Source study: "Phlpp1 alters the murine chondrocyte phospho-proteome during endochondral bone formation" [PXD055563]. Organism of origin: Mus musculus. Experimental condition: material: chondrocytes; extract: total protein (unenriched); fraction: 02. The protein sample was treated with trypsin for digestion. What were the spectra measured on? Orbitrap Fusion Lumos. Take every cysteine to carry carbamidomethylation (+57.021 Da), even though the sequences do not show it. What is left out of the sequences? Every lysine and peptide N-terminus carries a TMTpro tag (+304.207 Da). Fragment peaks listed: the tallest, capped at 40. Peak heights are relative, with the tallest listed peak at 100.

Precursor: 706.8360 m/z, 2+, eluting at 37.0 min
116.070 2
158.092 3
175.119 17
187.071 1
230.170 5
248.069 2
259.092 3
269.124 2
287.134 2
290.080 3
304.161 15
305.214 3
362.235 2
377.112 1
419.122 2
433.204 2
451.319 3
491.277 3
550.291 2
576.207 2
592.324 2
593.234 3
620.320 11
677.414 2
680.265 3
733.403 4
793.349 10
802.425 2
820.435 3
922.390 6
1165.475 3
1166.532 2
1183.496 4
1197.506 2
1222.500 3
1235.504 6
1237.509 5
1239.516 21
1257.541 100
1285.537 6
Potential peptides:
* GEELSCEER (0.99)
PTMs: only the fixed ones; Formula: C50[13C]7H94N14[15N]2O23S; Precursor error: +0.0 ppm; Explained intensity: 35%; Bond coverage: 8 of 8; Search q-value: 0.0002; Protein match: 14-3-3 protein sigma (Sfn, O70456); Position in protein: 33-41
Labelled peaks: 175.119 = y(1), 304.161 = y(2), 620.320 = b(3), 793.349 = y(6), 922.390 = y(7), 733.403 = b(4), 491.277 = b(2), 680.265 = y(5), 158.092 = y(1)-NH3, 305.214 = tag ion, 820.435 = b(5), 593.234 = y(4), 287.134 = y(2)-NH3, 592.324 = a(3), 362.235 = b(1), 802.425 = b(5)-H2O, 419.122 = CEE internal, 576.207 = y(4)-NH3, 433.204 = y(3), 377.112 = SCE internal